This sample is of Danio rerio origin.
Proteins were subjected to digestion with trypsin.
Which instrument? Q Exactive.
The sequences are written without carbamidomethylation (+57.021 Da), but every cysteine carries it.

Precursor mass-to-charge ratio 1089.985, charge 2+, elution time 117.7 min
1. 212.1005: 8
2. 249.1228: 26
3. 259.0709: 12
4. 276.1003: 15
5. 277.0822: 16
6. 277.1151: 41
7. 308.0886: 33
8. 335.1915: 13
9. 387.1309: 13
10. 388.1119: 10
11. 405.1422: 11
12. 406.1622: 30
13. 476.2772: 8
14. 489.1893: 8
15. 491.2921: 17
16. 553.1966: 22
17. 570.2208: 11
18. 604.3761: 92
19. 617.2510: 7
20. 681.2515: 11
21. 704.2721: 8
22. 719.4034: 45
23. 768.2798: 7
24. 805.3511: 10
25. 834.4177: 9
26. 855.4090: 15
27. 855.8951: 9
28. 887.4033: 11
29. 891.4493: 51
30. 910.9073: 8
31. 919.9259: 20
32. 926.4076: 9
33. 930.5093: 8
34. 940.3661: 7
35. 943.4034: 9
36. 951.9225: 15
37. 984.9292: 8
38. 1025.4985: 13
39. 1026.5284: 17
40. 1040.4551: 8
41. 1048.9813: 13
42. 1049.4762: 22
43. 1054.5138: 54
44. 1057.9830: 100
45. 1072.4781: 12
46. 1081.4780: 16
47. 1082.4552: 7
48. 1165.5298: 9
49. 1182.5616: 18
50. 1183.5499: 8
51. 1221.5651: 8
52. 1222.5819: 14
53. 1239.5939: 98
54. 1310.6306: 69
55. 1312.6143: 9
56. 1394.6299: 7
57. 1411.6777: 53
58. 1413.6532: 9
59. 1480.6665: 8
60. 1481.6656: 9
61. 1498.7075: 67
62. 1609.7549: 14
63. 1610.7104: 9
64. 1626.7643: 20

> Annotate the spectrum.
249.1228 a2+
276.1003 int(M[Oxidation]Q)
277.0822 int(EM[Oxidation])
277.1151 b2+
335.1915 y3+
387.1309 int(EM[Oxidation]Q-H2O)
405.1422 int(EM[Oxidation]Q)
406.1622 b3+
491.2921 y4+
553.1966 b4+
604.3761 y5+
617.2510 b5-CH4SO+
681.2515 b5+
719.4034 y6+
768.2798 b6+
855.4090 y16-CH4SO++
887.4033 y16++
891.4493 y8+
919.9259 y17-CH4SO++
940.3661 b8+
943.4034 y17-NH3++
951.9225 y17++
1054.5138 y9+
1057.9830 prec-CH4SO++
1081.4780 prec-NH3++
1182.5616 y10+
1239.5939 y11+
1310.6306 y12+
1411.6777 y13+
1481.6656 y14-NH3+
1498.7075 y14+
1609.7549 y15-NH3+
1626.7643 y15+

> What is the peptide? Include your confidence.
FEEM[Oxidation]QSTAGQYGDDLRSTK, 0.99